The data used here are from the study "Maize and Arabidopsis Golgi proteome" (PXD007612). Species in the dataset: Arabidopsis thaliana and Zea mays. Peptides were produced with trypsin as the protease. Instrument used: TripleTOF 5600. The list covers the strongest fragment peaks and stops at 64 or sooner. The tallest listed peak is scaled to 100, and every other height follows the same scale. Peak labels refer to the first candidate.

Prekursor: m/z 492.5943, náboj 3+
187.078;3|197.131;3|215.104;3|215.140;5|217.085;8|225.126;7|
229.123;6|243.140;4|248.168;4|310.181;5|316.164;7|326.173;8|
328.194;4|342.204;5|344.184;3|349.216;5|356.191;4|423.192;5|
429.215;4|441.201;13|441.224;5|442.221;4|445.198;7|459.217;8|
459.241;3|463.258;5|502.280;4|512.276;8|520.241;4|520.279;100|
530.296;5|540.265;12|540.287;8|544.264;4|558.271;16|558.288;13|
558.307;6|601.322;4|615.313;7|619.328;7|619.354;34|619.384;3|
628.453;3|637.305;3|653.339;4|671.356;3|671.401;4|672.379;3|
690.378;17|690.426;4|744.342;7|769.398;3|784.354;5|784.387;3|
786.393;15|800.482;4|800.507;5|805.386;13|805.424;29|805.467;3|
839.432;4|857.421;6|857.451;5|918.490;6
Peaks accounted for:
mz,ion
248.168,y2 +TK
349.216,y3 +T
463.258,y4 +N
520.279,y5 +G
619.328,y6 +V
310.181,y6++
690.378,y7 +A
805.424,y8 +D
918.490,y9 +L
243.140,b2 +EI
344.184,b3 +T
459.217,b4 +D
558.271,b5 +V
671.356,b6 +L
786.393,b7 +D
857.421,b8 +A
502.280,y5-H2O
601.322,y6-H2O
672.379,y7-H2O
558.288,y11-NH3++
225.126,b2-H2O
326.173,b3-H2O
441.201,b4-H2O
540.265,b5-H2O
653.339,b6-H2O
839.432,b8-H2O
215.140,a2
215.104,DV internal
217.085,TD internal
229.123,LD internal
328.194,DVL internal
Candidate peptides:
  EITDVLDAVGNTTK, high, 99%
Calculated mass: 1474.7515 Da
Error: +6.5 ppm
Cleavages seen: 11 of 13
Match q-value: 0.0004
Observed mass: 1474.761 Da